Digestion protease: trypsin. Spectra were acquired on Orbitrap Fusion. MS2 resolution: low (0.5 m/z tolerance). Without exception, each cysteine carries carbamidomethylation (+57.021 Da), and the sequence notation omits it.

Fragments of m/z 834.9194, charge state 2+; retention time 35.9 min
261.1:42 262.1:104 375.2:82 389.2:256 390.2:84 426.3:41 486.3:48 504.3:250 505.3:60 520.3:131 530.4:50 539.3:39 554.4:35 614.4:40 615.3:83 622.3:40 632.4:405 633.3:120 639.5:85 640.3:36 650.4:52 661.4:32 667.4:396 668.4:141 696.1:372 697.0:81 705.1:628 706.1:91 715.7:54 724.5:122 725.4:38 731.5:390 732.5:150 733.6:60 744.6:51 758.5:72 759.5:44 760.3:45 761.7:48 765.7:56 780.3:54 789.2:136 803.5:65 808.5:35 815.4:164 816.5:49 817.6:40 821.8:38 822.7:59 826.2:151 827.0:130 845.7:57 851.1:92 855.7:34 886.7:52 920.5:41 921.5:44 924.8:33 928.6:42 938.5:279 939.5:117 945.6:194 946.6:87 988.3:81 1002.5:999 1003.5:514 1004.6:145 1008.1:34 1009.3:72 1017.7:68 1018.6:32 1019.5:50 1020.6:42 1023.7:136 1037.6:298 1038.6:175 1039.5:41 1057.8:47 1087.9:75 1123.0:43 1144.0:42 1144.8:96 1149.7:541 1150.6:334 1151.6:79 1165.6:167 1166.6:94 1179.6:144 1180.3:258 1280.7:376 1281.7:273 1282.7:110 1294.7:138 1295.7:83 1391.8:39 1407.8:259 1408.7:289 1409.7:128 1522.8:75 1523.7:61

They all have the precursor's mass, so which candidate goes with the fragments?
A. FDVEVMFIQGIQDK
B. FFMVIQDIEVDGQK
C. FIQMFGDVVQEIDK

C fits best.

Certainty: 0.99
Assigned peaks: y9 at 1002.5 | y12++ at 705.1 | y10 at 1149.7 | y9 isotope at 1003.5 | y5 at 632.4 | b5 at 667.4 | y6 at 731.5 | y11 at 1280.7 | y12-H2O++ at 696.1 | y10 isotope at 1150.6 | b9 at 1037.6 | y12 at 1408.7 | b8 at 938.5 | y11 isotope at 1281.7 | b12 at 1407.8 | b3 at 389.2 | y4 at 504.3 | y8 at 945.6 | b9 isotope at 1038.6 | b10 at 1165.6 | p-H2O++ at 826.2 | y6 isotope at 732.5 | b5 isotope at 668.4 | b11 at 1294.7 | b4 at 520.3 | y12 isotope at 1409.7 | b6 at 724.5 | y5 isotope at 633.3 | b8 isotope at 939.5 | y2 at 262.1 | b10 isotope at 1166.6 | y8 isotope at 946.6 | a5 at 639.5 | b3 isotope at 390.2 | b11 isotope at 1295.7 | y5-NH3 at 615.3 | y3 at 375.2 | b13 at 1522.8 | b13 isotope at 1523.7 | y4 isotope at 505.3 | b5-NH3 at 650.4 | b9-H2O at 1019.5 | y4-H2O at 486.3 | b8-NH3 at 921.5 | y8-NH3 at 928.6 | b2 at 261.1 | b8-H2O at 920.5 | y5-H2O at 614.4 | y12-NH3 at 1391.8 | b6 isotope at 725.4